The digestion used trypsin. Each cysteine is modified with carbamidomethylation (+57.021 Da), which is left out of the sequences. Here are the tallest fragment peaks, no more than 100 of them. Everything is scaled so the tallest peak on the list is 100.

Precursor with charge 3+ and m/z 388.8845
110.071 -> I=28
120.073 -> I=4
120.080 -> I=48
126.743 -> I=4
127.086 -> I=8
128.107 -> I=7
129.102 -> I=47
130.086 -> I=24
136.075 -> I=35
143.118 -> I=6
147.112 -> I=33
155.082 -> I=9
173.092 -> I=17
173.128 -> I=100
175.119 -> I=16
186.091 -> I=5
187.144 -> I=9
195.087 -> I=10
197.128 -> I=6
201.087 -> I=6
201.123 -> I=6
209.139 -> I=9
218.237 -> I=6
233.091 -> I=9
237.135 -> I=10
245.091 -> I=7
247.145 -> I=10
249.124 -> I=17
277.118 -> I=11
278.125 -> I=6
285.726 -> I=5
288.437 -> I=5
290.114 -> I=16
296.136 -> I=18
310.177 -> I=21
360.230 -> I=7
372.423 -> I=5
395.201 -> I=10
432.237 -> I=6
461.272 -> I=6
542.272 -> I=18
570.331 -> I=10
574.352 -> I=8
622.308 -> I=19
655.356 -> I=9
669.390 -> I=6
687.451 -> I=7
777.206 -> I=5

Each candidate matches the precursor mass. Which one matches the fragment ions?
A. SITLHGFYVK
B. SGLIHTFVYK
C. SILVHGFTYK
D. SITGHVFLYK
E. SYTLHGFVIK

D (SITGHVFLYK).

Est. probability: 0.99
Fragment matches: {"Imm-H": 110.071, "Imm-F": 120.080, "y(1)-H2O": 129.102, "y(1)-NH3": 130.086, "Imm-Y": 136.075, "y(1)": 147.112, "a(2)": 173.128, "int GH": 195.087, "b(2)": 201.123, "int HV-CO": 209.139, "int HV": 237.135, "int VF": 247.145, "int TGH-H2O": 278.125, "int TGH": 296.136, "y(2)": 310.177, "int VFL": 360.230, "int TGHV": 395.201, "y(7)++": 432.237, "y(4)": 570.331, "y(5)": 669.390}